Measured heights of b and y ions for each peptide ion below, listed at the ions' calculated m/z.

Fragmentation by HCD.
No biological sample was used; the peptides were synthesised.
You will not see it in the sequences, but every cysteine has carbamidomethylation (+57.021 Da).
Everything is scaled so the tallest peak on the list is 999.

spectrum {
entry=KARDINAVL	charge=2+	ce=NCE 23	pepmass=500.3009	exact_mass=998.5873
# M/Z Abundance annotation
132.102 29 y1
231.170 46 y2
302.207 3 y3
349.701 12 b6++
356.240 3 b3
385.219 203 b7++
416.250 4 y4
434.754 999 b8++
471.267 14 b4
529.334 6 y5
584.352 9 b5
698.394 19 b6
769.432 118 b7
868.500 50 b8
871.500 12 y8
}

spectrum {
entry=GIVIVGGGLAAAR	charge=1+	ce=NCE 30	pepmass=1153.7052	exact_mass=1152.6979
# M/Z Abundance annotation
175.119 999 y1
246.156 122 y2
270.181 630 b3
383.265 500 b4
388.230 187 y4
482.334 204 b5
558.336 129 y6
615.357 183 y7
653.398 310 b8
672.379 188 y8
766.482 311 b9
771.447 97 y9
837.519 271 b10
908.556 139 b11
983.600 125 y11
}

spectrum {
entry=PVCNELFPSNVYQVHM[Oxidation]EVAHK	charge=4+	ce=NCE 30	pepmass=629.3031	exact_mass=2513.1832
# M/Z Abundance annotation
147.113 155 y1
197.128 54 b2
284.172 88 y2
355.209 71 y3
454.277 42 y4
471.202 126 b4
483.745 36 y8++
547.774 52 y9++
552.272 760 y14+++
600.245 652 b5
678.840 82 y11++
713.329 599 b6
730.355 65 y6
735.862 167 y12++
779.378 273 y13++
827.904 999 y14++
860.397 155 b7
867.414 135 y7
901.438 130 y15++
966.483 70 y8
1094.541 72 y9
1257.593 81 b11
1257.604 81 y10
}

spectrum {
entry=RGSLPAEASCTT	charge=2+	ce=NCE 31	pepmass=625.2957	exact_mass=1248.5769
# M/Z Abundance annotation
120.066 136 y1
221.113 461 y2
291.672 47 b6++
356.193 447 b7++
381.144 161 y3
391.711 739 b8++
414.246 508 b4
435.227 199 b9++
468.176 19 y4
539.213 17 y5
582.336 316 b6
711.378 999 b7
782.416 727 b8
836.345 157 y8
869.448 846 b9
1029.478 603 b10
1036.462 37 y10
1130.526 77 b11
}

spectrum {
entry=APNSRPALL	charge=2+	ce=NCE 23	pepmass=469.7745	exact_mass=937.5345
# M/Z Abundance annotation
132.102 92 y1
169.097 103 b2
245.186 46 y2
263.640 3 b5++
283.140 15 b3
312.167 9 b6++
316.223 2 y3
347.685 30 b7++
370.172 10 b4
385.730 27 y7++
404.227 342 b8++
413.276 78 y4
434.256 999 y8++
526.273 105 b5
569.377 26 y5
623.326 10 b6
656.409 90 y6
694.363 79 b7
770.452 312 y7
807.447 141 b8
867.505 29 y8
}

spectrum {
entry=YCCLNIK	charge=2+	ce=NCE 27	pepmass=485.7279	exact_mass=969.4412
# M/Z Abundance annotation
147.113 118 y1
260.197 63 y2
324.101 270 b2
324.181 7 y5++
374.240 105 y3
404.196 282 y6++
484.132 56 b3
487.324 137 y4
597.216 16 b4
647.354 999 y5
711.259 38 b5
807.385 642 y6
824.343 22 b6
}

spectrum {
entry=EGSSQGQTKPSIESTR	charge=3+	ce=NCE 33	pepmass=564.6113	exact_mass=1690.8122
# M/Z Abundance annotation
175.119 146 y1
187.071 119 b2
274.103 43 b3
363.199 113 y3
395.209 242 y7++
459.256 221 y8++
492.241 170 y4
509.780 63 y9++
573.809 71 y10++
602.320 999 y11++
605.325 122 y5
666.349 193 y12++
692.357 145 y6
709.865 205 y13++
753.381 171 y14++
759.358 265 b15++
781.892 144 y15++
789.410 796 y7
1018.553 68 y9
}

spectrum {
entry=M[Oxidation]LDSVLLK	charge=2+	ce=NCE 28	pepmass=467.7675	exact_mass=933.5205
# M/Z Abundance annotation
147.113 211 y1
260.197 195 y2
261.127 111 b2
373.281 116 y3
376.154 48 b3
463.186 15 b4
472.349 27 y4
559.381 125 y5
562.254 14 b5
674.408 999 y6
787.492 113 y7
}

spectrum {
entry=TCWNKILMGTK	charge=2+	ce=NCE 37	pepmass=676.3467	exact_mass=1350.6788
# M/Z Abundance annotation
147.113 999 y1
248.160 175 y2
262.086 470 b2
305.182 340 y3
436.222 341 y4
545.807 193 y9++
549.307 460 y5
662.391 303 y6
803.387 157 b6
904.528 187 y8
1090.608 150 y9
}